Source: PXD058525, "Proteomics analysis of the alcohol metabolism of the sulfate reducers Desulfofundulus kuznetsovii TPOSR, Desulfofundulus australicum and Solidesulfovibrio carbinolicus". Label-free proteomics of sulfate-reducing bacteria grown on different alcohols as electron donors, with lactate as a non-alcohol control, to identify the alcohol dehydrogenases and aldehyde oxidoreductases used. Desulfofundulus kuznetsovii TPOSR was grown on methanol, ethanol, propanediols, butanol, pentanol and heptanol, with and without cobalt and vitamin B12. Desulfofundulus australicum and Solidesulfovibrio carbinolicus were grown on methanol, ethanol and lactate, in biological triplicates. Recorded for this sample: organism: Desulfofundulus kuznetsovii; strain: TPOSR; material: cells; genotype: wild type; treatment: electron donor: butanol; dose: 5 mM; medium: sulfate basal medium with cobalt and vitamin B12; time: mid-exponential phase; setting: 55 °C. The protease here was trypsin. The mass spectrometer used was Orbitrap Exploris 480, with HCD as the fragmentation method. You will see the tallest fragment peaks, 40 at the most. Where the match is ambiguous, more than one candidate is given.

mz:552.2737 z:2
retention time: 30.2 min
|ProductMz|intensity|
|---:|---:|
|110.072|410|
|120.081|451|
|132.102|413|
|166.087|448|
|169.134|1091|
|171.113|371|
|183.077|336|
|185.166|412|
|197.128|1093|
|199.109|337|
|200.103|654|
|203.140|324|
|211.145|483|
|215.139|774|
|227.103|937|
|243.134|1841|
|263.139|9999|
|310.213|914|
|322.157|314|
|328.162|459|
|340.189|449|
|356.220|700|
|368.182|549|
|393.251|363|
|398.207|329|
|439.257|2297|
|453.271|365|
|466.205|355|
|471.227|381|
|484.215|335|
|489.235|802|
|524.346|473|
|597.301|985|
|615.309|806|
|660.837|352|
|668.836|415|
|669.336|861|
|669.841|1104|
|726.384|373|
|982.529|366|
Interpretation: AQQSSLPEPF (0.99)
PTMs: none
Theoretical neutral mass: 1102.5295 Da
Precursor error: +3.0 ppm
Explained intensity: 51%
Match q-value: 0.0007
Protein match: Putative adenylylsulfate reductase-associated electron transfer protein QmoB (SAMN02745219_03060, A0A1M6L585)
Location: 120-129
Termini: one end was not made by the enzyme
Residues the ladder does not order: A1-Q2, S4-L6, P7-E8
Fragment annotation:
120.081 → imm F
166.087 → y(1)
183.077 → b(2)-NH3
199.109 → internal-PE-CO
200.103 → b(2)
211.145 → internal-LP
227.103 → internal-PE
263.139 → y(2)
328.162 → b(3)
340.189 → internal-LPE
471.227 → y(4)-H2O
484.215 → b(5)-H2O
489.235 → y(4)
597.301 → b(6)-H2O
615.309 → b(6)